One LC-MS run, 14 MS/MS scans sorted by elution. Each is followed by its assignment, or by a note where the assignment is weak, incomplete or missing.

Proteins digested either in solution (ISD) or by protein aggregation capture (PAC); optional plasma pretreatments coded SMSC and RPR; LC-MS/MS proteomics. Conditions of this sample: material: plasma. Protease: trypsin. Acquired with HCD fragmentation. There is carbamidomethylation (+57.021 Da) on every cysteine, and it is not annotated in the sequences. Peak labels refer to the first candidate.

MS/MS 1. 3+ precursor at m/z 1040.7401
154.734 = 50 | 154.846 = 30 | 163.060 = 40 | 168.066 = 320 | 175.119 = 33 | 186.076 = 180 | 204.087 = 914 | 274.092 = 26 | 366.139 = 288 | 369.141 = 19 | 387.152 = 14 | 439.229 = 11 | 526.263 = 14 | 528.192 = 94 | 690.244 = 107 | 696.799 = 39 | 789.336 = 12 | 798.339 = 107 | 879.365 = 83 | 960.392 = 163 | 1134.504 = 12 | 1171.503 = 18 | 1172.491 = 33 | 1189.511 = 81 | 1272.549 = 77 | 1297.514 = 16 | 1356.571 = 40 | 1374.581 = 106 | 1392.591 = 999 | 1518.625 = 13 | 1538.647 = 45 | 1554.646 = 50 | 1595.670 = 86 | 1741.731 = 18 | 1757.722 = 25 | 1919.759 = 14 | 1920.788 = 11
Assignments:
Y1 1392.591
oxonium HexNAc 204.087
oxonium HexNAc-2H2O 168.066
oxonium HexHexNAc 366.139
oxonium HexNAc-H2O 186.076
Y4 2+ 960.392
Y2 2+ 798.339
oxonium Hex2HexNAc 528.192
Y2 1595.670
Y3 2+ 879.365
Y0 1189.511
Y1+Fuc 1538.647
Y1 2+ 696.799
y1 175.119
Y3 1757.722
b3-H2O 369.141
Y2+Fuc 1741.731
b3 387.152
y4 526.263
Y4 1919.759
y3 439.229
Leading candidate: EEQYN[Glycan:HexNAc4Hex6Fuc1]STYR
Confidence: good
Elemental formula: C124H194N18O74 | Monoisotopic mass: 3119.1971 Da | Error: +0.4 ppm | Share of listed intensity explained: 85% | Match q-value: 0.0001 | Neutral mass: 3119.198 Da

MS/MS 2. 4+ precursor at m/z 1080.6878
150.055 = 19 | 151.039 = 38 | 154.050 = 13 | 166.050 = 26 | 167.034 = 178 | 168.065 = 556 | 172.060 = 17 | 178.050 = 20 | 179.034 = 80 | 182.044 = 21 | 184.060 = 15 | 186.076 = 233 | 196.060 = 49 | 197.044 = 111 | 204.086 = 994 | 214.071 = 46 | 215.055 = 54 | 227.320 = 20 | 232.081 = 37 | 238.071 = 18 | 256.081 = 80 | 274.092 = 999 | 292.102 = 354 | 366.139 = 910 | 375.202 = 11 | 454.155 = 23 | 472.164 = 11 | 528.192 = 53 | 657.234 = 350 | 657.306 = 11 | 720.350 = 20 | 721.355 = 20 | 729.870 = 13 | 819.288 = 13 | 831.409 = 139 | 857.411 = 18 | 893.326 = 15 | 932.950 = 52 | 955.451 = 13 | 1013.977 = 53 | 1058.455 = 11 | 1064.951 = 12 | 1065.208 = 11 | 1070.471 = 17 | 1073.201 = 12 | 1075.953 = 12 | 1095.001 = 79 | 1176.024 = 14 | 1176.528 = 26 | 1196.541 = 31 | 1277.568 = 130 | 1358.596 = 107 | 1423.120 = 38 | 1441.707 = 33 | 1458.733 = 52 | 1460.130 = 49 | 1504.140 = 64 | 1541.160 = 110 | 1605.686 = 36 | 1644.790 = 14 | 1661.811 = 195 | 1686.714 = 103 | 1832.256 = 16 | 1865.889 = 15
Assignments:
oxonium NeuAc-H2O 274.092
oxonium HexNAc 204.086
oxonium HexHexNAc 366.139
oxonium HexNAc-2H2O 168.065
oxonium NeuAc 292.102
oxonium HexHexNAcNeuAc 657.234
oxonium HexNAc-H2O 186.076
Y1 1661.811
Y1 2+ 831.409
Y4 2+ 1095.001
Y3 2+ 1013.977
oxonium Hex2HexNAc 528.192
Y0 1458.733
Y2 2+ 932.950
Y5 2+ iso1 1176.528
y7 720.350
y8 857.411
Y5 2+ 1176.024
Y0 2+ 729.870
b8 955.451
b3 375.202
Leading candidate: NLFLNHSENATAK, carrying an N-glycan of composition HexNAc5Hex6NeuAc3 (+2861.000 Da) at an undetermined site
Confidence: good
Neutral mass: 4318.722 Da

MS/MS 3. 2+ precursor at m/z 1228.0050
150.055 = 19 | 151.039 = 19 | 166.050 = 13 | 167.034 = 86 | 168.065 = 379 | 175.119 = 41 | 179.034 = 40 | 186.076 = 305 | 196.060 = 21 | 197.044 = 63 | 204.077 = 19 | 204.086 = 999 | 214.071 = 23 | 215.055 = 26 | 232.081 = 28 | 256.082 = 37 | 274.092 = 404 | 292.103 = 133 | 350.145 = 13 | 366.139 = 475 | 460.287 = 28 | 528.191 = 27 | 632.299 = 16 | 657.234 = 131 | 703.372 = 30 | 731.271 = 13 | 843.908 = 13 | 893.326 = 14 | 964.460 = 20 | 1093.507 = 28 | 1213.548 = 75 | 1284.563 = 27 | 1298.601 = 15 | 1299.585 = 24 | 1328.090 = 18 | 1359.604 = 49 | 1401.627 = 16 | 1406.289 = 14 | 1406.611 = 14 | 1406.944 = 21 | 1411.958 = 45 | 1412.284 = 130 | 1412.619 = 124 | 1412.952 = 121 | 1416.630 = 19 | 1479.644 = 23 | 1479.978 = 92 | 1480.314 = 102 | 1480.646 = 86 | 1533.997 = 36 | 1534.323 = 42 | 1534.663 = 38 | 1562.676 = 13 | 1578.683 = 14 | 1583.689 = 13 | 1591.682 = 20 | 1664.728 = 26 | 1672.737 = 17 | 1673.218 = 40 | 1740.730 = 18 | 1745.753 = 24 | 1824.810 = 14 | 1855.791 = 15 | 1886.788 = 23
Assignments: -
Leading candidate: not identified
Neutral mass: 2453.995 Da

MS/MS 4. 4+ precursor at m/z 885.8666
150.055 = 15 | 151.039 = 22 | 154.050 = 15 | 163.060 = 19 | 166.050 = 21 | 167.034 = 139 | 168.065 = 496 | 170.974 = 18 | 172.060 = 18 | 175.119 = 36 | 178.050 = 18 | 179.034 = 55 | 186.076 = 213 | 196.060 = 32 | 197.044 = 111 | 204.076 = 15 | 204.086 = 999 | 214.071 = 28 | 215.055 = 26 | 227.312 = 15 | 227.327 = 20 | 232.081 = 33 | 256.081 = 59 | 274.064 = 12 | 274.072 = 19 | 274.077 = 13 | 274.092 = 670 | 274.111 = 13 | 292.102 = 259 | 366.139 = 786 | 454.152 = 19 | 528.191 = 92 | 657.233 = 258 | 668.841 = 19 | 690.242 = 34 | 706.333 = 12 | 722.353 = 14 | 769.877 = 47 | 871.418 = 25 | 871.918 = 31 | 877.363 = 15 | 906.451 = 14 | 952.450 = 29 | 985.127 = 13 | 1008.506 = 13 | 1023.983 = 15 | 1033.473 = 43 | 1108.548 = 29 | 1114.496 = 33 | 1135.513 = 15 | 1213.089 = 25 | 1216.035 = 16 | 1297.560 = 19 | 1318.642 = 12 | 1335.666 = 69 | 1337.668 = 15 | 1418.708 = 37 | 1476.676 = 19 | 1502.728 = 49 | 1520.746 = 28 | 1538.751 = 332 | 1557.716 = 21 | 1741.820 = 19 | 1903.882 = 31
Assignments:
oxonium HexNAc 204.086
oxonium HexHexNAc 366.139
oxonium NeuAc-H2O 274.092
oxonium HexNAc-2H2O 168.065
Y1 1538.751
oxonium NeuAc 292.102
oxonium HexHexNAcNeuAc 657.233
oxonium HexNAc-H2O 186.076
oxonium Hex2HexNAc 528.191
Y0 1335.666
Y1 2+ 769.877
Y4 2+ 1033.473
y1 175.119
Y5 2+ 1114.496
Y3 1903.882
Y2 2+ iso1 871.918
Y3 2+ 952.450
y10 1108.548
Y2 2+ 871.418
Y2 1741.820
y8 906.451
y6 706.333
Leading candidate: N[Glycan:HexNAc4Hex5NeuAc2]LTTSLTESVDR
Confidence: good
Elemental formula: C138H230N22O84 | Monoisotopic mass: 3539.4402 Da | Error: -0.8 ppm | Share of listed intensity explained: 80% | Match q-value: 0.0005 | Neutral mass: 3539.437 Da

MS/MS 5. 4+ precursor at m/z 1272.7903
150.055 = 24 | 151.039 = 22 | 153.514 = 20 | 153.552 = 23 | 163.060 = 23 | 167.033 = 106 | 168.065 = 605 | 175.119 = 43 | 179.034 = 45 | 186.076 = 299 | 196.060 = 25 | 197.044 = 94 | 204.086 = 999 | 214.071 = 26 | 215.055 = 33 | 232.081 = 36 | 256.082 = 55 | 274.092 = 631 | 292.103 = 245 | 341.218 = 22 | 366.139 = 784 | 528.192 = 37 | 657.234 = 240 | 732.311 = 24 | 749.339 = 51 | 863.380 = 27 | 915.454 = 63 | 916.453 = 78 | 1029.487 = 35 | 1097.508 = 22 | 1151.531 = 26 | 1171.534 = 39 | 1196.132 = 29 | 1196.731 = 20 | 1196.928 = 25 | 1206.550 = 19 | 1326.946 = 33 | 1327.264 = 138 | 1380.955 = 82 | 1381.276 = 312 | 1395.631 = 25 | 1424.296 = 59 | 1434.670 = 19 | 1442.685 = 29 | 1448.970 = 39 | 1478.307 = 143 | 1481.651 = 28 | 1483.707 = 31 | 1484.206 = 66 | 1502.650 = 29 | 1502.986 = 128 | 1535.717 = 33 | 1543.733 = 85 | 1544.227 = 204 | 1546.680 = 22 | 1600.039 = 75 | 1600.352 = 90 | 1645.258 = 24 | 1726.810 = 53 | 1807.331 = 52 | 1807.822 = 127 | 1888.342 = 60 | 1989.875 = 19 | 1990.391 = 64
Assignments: -
Leading candidate: unidentified
Neutral mass: 5087.132 Da

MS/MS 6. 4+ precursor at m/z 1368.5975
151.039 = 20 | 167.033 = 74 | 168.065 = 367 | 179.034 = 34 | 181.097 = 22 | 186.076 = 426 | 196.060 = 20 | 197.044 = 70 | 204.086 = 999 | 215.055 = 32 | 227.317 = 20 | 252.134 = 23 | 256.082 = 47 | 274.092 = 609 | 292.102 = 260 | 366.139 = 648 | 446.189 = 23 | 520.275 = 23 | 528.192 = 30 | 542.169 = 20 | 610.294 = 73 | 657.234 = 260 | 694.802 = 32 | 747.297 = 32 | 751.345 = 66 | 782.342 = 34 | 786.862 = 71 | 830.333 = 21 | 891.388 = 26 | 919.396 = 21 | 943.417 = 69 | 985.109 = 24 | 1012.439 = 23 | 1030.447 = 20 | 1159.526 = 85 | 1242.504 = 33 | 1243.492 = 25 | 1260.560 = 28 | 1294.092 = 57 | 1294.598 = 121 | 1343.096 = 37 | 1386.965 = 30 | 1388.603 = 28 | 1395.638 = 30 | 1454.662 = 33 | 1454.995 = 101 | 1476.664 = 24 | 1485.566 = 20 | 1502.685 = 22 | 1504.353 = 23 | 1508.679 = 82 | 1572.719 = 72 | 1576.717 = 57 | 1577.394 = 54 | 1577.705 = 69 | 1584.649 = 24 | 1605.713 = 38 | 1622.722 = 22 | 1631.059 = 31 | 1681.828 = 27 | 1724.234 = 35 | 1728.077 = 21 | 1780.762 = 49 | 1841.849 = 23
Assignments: -
Leading candidate: unknown
Neutral mass: 5470.361 Da

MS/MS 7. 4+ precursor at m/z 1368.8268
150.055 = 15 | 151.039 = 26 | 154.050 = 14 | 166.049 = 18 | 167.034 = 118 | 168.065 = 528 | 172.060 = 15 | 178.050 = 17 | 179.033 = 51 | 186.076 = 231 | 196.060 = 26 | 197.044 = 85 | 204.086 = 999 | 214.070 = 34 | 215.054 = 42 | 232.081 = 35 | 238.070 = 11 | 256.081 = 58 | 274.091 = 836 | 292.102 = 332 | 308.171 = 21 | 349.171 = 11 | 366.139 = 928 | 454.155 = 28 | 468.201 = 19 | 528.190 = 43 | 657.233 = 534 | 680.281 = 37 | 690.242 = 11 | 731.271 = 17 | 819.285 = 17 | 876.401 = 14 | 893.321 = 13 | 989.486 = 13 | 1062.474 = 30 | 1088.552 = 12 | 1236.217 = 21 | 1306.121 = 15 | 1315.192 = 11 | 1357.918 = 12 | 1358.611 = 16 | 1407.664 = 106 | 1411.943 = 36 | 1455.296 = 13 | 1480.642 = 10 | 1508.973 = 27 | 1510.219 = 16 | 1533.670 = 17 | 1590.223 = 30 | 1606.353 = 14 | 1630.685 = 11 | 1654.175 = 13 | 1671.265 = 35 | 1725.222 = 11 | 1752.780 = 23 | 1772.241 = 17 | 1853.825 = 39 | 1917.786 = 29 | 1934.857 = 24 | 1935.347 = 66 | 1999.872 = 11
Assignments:
oxonium HexNAc 204.086
oxonium HexHexNAc 366.139
oxonium NeuAc-H2O 274.091
oxonium HexHexNAcNeuAc 657.233
oxonium HexNAc-2H2O 168.065
oxonium NeuAc 292.102
oxonium HexNAc-H2O 186.076
Y1 2+ 1407.664
oxonium Hex2HexNAc 528.190
b6 680.281
Y4 2+ 1671.265
Y3 2+ 1590.223
b3 308.171
b4 468.201
Y0 2+ 1306.121
b8 876.401
b9 989.486
b10 1088.552
y3 349.171
Leading candidate: LGHCPDPVLVNGEFSSSGPVNVSDK carrying about 2861 Da of N-glycan of unsettled composition
Confidence: good
Neutral mass: 5471.278 Da

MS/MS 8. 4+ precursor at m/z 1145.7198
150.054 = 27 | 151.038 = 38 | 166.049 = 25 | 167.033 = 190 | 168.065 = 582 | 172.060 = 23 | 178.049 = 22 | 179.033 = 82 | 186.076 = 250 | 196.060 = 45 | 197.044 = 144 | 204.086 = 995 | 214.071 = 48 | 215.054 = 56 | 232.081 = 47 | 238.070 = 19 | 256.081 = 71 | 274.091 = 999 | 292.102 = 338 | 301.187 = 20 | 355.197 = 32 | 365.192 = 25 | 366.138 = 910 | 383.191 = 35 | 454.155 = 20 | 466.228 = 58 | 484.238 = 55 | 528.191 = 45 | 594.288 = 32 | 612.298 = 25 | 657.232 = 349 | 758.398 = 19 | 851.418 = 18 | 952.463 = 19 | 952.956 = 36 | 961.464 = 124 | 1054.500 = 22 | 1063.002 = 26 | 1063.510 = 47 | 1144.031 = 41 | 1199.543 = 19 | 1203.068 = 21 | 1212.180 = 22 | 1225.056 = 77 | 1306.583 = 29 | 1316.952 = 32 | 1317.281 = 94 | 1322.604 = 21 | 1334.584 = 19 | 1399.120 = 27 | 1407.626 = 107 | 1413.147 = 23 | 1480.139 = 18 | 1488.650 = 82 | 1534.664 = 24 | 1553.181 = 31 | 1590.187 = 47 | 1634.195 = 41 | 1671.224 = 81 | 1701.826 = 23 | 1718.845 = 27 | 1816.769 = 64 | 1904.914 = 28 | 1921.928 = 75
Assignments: -
Leading candidate: unidentified
Neutral mass: 4578.850 Da

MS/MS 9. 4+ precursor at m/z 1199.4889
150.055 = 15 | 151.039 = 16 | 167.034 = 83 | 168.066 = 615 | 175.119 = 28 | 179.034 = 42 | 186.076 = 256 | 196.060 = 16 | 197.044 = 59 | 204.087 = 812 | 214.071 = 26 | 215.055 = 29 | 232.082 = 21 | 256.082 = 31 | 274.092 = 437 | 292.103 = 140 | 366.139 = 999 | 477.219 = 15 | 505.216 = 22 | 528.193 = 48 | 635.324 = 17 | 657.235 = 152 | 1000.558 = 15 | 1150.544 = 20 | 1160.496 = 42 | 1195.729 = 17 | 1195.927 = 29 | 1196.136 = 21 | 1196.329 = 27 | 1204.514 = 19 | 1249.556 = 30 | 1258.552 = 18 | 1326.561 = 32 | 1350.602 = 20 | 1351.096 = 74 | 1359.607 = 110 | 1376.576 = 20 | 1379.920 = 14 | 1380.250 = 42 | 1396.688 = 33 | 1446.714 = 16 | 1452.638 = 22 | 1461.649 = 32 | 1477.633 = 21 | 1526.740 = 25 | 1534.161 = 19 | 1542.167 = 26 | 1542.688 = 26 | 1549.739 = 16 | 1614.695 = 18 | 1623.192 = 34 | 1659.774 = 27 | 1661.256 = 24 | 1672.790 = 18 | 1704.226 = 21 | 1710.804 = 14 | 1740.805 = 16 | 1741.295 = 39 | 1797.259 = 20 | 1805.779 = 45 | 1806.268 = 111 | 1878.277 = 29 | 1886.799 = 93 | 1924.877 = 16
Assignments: -
Leading candidate: no reliable match
Neutral mass: 4793.926 Da

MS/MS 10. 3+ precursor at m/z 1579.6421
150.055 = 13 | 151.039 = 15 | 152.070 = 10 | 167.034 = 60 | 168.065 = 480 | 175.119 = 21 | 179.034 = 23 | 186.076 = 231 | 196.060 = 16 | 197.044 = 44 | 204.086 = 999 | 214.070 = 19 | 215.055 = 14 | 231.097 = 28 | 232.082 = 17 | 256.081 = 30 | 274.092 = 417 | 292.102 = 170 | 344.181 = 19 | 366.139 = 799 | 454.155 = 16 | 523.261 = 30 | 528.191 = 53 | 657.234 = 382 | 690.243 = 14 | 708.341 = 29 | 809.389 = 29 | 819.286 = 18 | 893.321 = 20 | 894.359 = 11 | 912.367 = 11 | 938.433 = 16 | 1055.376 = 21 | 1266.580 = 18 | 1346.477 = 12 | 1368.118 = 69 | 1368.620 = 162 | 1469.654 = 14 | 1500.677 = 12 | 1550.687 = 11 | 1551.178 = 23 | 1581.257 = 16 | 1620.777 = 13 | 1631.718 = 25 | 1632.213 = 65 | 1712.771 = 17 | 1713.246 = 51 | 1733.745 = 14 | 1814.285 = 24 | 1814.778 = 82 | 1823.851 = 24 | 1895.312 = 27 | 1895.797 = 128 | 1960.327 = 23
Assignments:
oxonium HexNAc 204.086
oxonium HexHexNAc 366.139
oxonium HexNAc-2H2O 168.065
oxonium NeuAc-H2O 274.092
oxonium HexHexNAcNeuAc 657.234
oxonium HexNAc-H2O 186.076
oxonium NeuAc 292.102
Y1 2+ iso1 1368.620
Y1 2+ 1368.118
Y4 2+ iso1 1632.213
oxonium Hex2HexNAc 528.191
y4 523.261
y7 809.389
y6 708.341
b2 231.097
Y4 2+ 1631.718
Y3 2+ iso1 1551.178
y1 175.119
b3 344.181
Y0 2+ 1266.580
y8 938.433
Y2 2+ 1469.654
y15 1620.777
b8-H2O 894.359
Y3 2+ 1550.687
b8 912.367
Leading candidate: TELFSSSCPGGIMLN[Glycan:HexNAc4Hex5NeuAc2]ETGQGYQR
Confidence: good
Elemental formula: C190H302N36O99S2 | Monoisotopic mass: 4735.9145 Da | Error: -2.1 ppm | Share of listed intensity explained: 84% | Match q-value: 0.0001 | Neutral mass: 4735.904 Da

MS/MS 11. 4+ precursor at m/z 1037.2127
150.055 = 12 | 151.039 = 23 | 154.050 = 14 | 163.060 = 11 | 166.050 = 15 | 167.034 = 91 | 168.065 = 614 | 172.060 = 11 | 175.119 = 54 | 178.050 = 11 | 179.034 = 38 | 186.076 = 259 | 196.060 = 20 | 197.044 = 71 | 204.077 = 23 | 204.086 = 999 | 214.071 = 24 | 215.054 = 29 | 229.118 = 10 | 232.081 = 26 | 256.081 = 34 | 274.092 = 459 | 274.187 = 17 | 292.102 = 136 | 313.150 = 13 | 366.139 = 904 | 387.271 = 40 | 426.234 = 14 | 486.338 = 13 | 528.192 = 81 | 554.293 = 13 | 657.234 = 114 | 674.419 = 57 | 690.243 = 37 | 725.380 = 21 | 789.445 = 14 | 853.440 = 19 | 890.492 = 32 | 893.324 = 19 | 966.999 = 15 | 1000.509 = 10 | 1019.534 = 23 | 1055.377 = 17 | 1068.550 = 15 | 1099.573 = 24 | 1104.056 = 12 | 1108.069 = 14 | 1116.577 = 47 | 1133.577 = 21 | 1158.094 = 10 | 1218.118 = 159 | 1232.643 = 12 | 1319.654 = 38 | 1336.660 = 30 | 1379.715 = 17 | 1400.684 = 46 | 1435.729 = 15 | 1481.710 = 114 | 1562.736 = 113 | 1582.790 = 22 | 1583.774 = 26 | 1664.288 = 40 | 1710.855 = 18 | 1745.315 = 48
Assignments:
oxonium HexNAc 204.086
oxonium HexHexNAc 366.139
oxonium HexNAc-2H2O 168.065
oxonium NeuAc-H2O 274.092
oxonium HexNAc-H2O 186.076
Y1 2+ 1218.118
oxonium NeuAc 292.102
Y4 2+ 1481.710
oxonium HexHexNAcNeuAc 657.234
Y5 2+ 1562.736
oxonium Hex2HexNAc 528.192
y6 674.419
y1 175.119
Y0 2+ 1116.577
Y3 2+ 1400.684
y3 387.271
Y2 2+ 1319.654
y8 890.492
b10 1099.573
y9 1019.534
b7 725.380
y10 1133.577
b8 853.440
y12 1379.715
y2 274.187
y17 2+ 966.999
y7 789.445
internal PTNL 426.234
internal PTN 313.150
internal PTNLQ 554.293
y4 486.338
y11 1232.643
b2 229.118
b9 1000.509
Leading candidate: LDAPTNLQFVN[Glycan:HexNAc4Hex5NeuAc1]ETDSTVLVR
Confidence: good
Elemental formula: C170H277N31O87 | Monoisotopic mass: 4144.8204 Da | Error: +0.3 ppm | Share of listed intensity explained: 85% | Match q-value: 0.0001 | Neutral mass: 4144.822 Da

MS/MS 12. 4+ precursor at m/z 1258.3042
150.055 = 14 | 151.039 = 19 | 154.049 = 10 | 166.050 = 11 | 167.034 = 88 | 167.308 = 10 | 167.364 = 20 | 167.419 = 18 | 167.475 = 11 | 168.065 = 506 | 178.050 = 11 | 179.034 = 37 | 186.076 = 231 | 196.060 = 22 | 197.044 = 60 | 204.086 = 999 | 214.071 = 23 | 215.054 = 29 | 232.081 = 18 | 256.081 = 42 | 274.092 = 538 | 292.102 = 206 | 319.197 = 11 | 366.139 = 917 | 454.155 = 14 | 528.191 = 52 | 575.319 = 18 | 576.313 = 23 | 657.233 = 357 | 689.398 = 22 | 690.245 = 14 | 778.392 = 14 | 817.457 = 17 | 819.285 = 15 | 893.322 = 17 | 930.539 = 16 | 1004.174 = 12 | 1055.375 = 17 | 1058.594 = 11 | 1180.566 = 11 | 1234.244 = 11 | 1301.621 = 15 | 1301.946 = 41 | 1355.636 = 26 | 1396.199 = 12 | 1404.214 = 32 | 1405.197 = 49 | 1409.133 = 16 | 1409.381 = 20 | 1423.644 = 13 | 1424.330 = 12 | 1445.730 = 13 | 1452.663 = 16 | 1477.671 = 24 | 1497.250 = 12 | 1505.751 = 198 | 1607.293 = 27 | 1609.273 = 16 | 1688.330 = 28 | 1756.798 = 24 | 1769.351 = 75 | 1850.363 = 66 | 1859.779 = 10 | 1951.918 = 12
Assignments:
oxonium HexNAc 204.086
oxonium HexHexNAc 366.139
oxonium HexNAc-2H2O 168.065
oxonium HexNAc-H2O 186.076
Y1 2+ 1505.751
Y4 2+ 1769.351
Y5 2+ 1850.363
oxonium Hex2HexNAc 528.191
Y0 2+ 1404.214
Y3 2+ 1688.330
Y2 2+ 1607.293
b5 576.313
b6 689.398
y6 575.319
b7 817.457
b8 930.539
Y1 3+ 1004.174
b9 1058.594
y3 319.197
Leading candidate: LEPVHLQLQCMSQEQLAQVAANATK with an N-glycan of about 2223 Da, composition not settled
Confidence: good
Neutral mass: 5029.188 Da

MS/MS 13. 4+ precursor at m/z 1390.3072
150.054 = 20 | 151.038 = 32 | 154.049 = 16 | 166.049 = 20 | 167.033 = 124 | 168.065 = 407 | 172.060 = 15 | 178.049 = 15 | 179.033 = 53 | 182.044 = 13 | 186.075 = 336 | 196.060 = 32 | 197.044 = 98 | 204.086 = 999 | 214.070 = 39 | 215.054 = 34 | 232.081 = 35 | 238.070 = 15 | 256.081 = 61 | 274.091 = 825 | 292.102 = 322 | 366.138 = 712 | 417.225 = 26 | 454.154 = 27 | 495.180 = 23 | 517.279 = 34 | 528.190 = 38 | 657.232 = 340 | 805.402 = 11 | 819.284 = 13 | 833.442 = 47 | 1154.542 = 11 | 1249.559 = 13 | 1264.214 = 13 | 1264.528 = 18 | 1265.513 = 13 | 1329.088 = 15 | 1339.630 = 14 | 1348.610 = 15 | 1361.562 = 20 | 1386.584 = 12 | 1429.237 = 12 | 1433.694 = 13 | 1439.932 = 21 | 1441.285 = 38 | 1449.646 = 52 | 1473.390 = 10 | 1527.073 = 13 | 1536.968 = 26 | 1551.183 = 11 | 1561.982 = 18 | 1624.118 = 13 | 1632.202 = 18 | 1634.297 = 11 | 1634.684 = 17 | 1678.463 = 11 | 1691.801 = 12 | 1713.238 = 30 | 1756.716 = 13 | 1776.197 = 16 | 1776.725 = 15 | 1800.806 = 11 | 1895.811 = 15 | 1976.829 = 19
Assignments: -
Leading candidate: not identified
Neutral mass: 5557.200 Da

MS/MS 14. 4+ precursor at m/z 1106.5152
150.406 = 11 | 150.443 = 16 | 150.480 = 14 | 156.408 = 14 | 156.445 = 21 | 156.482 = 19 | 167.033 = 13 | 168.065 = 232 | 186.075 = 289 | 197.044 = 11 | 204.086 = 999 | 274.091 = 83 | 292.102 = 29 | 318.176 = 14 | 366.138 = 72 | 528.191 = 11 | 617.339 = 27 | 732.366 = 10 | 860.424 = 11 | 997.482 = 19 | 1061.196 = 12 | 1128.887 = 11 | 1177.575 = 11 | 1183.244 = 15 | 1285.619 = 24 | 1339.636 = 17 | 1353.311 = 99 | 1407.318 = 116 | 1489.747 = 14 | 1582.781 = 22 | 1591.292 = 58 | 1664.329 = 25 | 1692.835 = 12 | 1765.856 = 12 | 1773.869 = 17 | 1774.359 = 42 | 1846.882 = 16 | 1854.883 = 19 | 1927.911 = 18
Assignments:
oxonium HexNAc 204.086
oxonium HexNAc-H2O 186.075
oxonium HexNAc-2H2O 168.065
oxonium HexHexNAc 366.138
Y1 2+ 1591.292
Y3 2+ iso1 1774.359
y5 617.339
Y1+Fuc 2+ 1664.329
Y4 2+ 1854.883
y8 997.482
Y3 2+ 1773.869
Y0 2+ 1489.747
y3 318.176
Y2 2+ 1692.835
Y1 3+ 1061.196
Y2+Fuc 2+ 1765.856
y7 860.424
Y2+Fuc 3+ 1177.575
Y2 3+ 1128.887
oxonium Hex2HexNAc 528.191
y6 732.366
Leading candidate: EEQYNSTYRVVSVLTVLHQDWLNGK, glycosylated (about 1445 Da of glycan, composition uncertain)
Confidence: good
Neutral mass: 4422.032 Da